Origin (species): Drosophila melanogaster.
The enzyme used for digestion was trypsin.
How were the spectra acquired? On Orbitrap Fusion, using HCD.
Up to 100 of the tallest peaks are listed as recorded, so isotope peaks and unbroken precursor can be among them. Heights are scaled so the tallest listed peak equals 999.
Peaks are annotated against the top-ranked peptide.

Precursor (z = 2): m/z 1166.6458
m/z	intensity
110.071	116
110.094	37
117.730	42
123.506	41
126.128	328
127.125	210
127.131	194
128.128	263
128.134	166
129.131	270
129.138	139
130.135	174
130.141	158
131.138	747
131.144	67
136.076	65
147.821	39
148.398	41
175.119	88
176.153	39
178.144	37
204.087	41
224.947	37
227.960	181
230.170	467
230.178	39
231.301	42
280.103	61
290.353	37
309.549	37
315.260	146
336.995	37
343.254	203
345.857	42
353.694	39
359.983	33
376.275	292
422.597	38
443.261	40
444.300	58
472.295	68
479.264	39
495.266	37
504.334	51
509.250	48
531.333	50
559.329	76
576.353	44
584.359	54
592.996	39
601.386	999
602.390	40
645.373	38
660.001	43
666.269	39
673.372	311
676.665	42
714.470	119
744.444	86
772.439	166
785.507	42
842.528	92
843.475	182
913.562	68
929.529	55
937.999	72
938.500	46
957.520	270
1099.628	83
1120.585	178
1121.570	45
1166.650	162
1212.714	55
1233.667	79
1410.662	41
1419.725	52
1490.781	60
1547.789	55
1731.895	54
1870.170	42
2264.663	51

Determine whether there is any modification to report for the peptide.
Yes. To report: a TMT 6/10/11-plex tag on the N-terminus and a TMT 6/10/11-plex tag on K18.

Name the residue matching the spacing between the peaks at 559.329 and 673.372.
The gap equals 114.043 and corresponds to asparagine (N), which has a residue mass of 114.043.

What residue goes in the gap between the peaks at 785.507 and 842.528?
The observed gap, 57.021, agrees with the residue mass of glycine (G), 57.021.

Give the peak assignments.
126.128: tag reporter
127.125: tag reporter
127.131: tag reporter
128.128: tag reporter
128.134: tag reporter
129.131: tag reporter
129.138: tag reporter
130.135: tag reporter
130.141: tag reporter
131.138: tag reporter
131.144: tag reporter
136.076: imm(Y)
230.170: cleaved tag
315.260: a1
343.254: b1
376.275: y1
444.300: a2
472.295: b2
504.334: y2
531.333: a3
559.329: b3
584.359: y3-NH3
601.386: y3
602.390: y3+i
645.373: a4
673.372: b4
714.470: y4
744.444: a5
772.439: b5
785.507: y5
842.528: y6
843.475: b6
913.562: y7
929.529: a7
957.520: b7
1099.628: y9
1120.585: b8
1166.650: parent(2+)
1212.714: y10
1233.667: b9
1419.725: b11
1490.781: b12
1547.789: b13
1731.895: b15

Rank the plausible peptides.
[+229.1629]-IESNVANYLGEAGALPQK[+229.1629] [very high, 99%]

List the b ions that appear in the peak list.
b1, b2, b3, b4, b5, b6, b7, b8, b9, b11, b12, b13 and b15.

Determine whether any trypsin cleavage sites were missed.
No missed sites.

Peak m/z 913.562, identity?
The ion observed at m/z 913.562 is y7. It represents the last 7 residues (AGALPQK), charge 1+.

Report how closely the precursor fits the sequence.
The m/z calculates to 1166.6493, so the error is -3.0 ppm.